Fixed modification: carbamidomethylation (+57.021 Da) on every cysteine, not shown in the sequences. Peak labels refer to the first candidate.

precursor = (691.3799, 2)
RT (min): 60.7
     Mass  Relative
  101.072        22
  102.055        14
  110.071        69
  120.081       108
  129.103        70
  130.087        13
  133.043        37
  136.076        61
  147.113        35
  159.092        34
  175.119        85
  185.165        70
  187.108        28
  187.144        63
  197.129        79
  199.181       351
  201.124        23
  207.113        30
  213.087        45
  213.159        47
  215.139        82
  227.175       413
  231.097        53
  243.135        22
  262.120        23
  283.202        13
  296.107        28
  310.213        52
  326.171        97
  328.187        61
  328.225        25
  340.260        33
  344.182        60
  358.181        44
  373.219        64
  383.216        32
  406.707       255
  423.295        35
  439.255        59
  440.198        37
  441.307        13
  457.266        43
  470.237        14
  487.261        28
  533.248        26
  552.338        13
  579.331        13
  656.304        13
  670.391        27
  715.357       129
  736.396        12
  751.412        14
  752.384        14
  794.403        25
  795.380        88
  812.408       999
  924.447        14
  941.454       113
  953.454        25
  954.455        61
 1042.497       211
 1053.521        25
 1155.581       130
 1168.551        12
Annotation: 175.119 y1 +R | 373.219 y3 +PT | 487.261 y4 +N | 715.357 y6 +PM | 358.181 y6 2+ | 812.408 y7 +P | 406.707 y7 2+ | 941.454 y8 +E | 1042.497 y9 +T | 1155.581 y10 +L | 227.175 b2 +IL | 340.260 b3 +L | 441.307 b4 +T | 470.237 y4-NH3 | 794.403 y7-H2O | 795.380 y7-NH3 | 423.295 b4-H2O | 552.338 b5-H2O | 199.181 a2 | 187.144 int LT-CO | 197.129 int LT-H2O | 213.087 int TE-H2O | 215.139 int LT | 231.097 int TE | 310.213 int LLT-H2O | 326.171 int LTE-H2O | 328.225 int LLT | 344.182 int LTE | 440.198 int PPMN | 457.266 int LLTE | 102.055 E immonium
Candidate peptides:
* ILLTEPPMNPTR	high, 99%
Calculated mass: 1380.7435 Da
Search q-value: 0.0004
From protein: Actin-related protein 2 (DPMN_071390, A0A9D3Z2V3)
Protein's organism: Dreissena polymorpha
Stretches of unproven order: P7-M8, P10-T11

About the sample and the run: The origin of the sample is Dreissena polymorpha. Peptides were generated by digestion with trypsin. Instrument = Q Exactive HF.